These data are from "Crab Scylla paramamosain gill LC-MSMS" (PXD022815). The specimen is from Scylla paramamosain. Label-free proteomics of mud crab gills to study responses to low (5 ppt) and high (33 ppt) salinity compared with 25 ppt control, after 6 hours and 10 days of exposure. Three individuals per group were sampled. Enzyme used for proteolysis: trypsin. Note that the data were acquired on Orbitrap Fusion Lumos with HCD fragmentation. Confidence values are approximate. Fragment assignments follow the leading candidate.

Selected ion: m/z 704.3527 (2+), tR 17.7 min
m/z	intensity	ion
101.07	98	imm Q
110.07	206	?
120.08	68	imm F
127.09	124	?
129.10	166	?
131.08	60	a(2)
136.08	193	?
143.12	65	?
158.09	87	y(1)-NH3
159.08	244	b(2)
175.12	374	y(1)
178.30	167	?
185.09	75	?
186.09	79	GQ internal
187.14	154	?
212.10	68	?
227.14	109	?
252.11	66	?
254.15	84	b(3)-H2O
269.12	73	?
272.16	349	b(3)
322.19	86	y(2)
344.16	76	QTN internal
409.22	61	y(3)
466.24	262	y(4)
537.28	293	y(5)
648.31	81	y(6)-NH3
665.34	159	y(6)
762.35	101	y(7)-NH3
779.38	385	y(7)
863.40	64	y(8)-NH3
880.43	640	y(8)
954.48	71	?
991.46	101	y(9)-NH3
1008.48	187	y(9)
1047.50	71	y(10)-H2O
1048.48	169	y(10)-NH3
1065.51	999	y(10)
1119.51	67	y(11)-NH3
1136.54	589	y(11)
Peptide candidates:
#1 TGLAGQTNQAGSFR	0.99
Calculated monoisotopic mass: 1406.6902 Da | From protein: Uncharacterized protein (O3P69_013936, A0AAW0SSE8) | Location: 76-89 | Organism: Scylla paramamosain | Order not shown by the fragments: T1-G2